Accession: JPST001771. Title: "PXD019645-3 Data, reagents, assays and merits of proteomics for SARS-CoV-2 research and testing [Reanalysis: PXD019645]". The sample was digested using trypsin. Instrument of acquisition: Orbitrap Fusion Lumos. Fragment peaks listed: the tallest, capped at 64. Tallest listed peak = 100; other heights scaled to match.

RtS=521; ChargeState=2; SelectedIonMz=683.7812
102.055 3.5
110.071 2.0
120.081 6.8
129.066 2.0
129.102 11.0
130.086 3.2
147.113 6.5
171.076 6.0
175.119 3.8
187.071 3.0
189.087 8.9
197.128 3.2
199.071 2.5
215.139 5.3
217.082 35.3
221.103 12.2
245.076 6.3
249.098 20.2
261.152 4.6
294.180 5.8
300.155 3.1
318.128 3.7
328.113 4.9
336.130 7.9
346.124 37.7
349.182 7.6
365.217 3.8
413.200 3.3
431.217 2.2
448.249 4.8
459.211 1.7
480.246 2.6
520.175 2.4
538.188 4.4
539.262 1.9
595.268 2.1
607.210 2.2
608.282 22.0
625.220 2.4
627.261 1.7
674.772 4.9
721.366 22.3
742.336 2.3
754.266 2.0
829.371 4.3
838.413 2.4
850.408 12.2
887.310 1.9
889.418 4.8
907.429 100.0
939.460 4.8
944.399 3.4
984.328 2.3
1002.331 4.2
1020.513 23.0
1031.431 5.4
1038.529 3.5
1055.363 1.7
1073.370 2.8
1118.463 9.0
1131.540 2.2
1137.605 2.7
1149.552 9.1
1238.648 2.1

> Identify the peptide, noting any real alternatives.
(pyro)-QHSSDSFDDAFK
ID confidence: secure
Competing matches: none

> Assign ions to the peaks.
249.098: b2, 221.103: a2, 129.102: y1-H2O, 1118.463: y10, 336.130: b3, 120.081: imm(F), 147.113: y1, 294.180: y2, 1031.431: y9, 674.772: parent-H2O^2, 538.188: b5, 829.371: y7, 365.217: y3, 944.399: y8, 130.086: y1-NH3, 1073.370: b10, 480.246: y4, 520.175: b5-H2O, 625.220: b6, 984.328: b9-H2O, 742.336: y6, 607.210: b6-H2O, 595.268: y5, 110.071: imm(H), 887.310: b8, 1055.363: b10-H2O